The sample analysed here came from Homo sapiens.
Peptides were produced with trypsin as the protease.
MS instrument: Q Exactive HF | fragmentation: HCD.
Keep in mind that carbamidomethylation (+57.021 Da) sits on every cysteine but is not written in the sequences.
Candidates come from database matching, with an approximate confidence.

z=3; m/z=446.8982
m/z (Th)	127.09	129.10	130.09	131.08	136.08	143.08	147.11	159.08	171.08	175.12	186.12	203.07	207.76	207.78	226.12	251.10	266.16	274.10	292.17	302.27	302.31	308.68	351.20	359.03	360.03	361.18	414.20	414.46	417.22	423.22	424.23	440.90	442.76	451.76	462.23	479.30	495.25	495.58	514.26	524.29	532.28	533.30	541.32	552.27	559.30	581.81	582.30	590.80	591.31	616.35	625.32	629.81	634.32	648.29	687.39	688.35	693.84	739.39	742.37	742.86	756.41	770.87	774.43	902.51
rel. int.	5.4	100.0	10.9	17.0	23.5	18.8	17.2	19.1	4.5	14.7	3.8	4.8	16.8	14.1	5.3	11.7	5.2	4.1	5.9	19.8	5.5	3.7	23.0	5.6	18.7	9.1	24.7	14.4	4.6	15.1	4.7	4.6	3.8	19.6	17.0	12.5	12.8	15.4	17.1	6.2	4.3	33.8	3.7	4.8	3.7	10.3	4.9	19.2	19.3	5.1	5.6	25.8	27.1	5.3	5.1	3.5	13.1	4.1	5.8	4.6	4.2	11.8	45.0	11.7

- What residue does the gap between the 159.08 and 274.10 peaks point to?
  Gap of 115.02 observed, consistent with residue mass 115.03 for aspartate (D).

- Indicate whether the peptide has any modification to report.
  Negative.

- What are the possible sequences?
  ASDYKSAHKGFK (0.99)

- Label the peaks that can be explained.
  y1 147.11; y3 351.20; y4 479.30; y5 616.35; y5^2+ 308.68; y6 687.39; y7 774.43; y8 902.51; y8^2+ 451.76; y9^2+ 533.30; y10^2+ 590.80; y11^2+ 634.32; y11^3+ 423.22; b2 159.08; b3 274.10; y1-18 129.10; y1-17 130.09; y7-18 756.41; y8-18^2+ 442.76; y9-18^2+ 524.29; y10-18^2+ 581.81; y10-17^2+ 582.30; y11-18^2+ 625.32; b10-18^2+ 514.26; a2 131.08; parent-18^3+ 440.90; int KG 186.12; int SD 203.07; int HK 266.16; int YK 292.17; int KSAH 424.23; imm. Y 136.08